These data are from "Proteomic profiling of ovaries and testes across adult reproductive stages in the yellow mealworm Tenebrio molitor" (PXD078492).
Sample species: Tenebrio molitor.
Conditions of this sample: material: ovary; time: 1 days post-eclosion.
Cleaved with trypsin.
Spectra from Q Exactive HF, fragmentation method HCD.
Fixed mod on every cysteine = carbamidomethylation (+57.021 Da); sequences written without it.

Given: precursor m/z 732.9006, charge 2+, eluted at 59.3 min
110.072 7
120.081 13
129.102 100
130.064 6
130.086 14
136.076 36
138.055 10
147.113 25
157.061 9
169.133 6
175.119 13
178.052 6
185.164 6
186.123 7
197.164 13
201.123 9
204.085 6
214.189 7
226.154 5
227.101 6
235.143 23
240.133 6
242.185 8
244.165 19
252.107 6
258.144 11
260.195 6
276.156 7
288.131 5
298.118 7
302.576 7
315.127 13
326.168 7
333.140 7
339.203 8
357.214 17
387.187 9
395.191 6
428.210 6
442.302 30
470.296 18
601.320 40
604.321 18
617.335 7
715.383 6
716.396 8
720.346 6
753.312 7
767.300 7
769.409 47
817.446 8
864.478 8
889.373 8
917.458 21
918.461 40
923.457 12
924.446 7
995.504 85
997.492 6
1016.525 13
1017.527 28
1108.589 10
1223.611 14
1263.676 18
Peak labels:
129.102 → y1-H2O
130.086 → y1-NH3
147.113 → y1
214.189 → a2
242.185 → b2
258.144 → y2-H2O
276.156 → y2
326.168 → int DIP
339.203 → b3-H2O
357.214 → b3
387.187 → y3-H2O
395.191 → int PEPA
442.302 → a4
470.296 → b4
601.320 → y5
769.409 → y7
864.478 → b8
995.504 → y9
1108.589 → y10
1223.611 → y11
Peptide matches:
1. KIDIPEPAPVEEK, probability 99%
Elemental formula: C66H109N15O22 | Intensity explained: 49% | Cleavages seen: 7 of 12 | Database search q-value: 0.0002 | Source protein: Uncharacterized protein (GEV33_009309, A0A8J6HF14) | Organism: Tenebrio molitor | Neutral mass: 1463.787 Da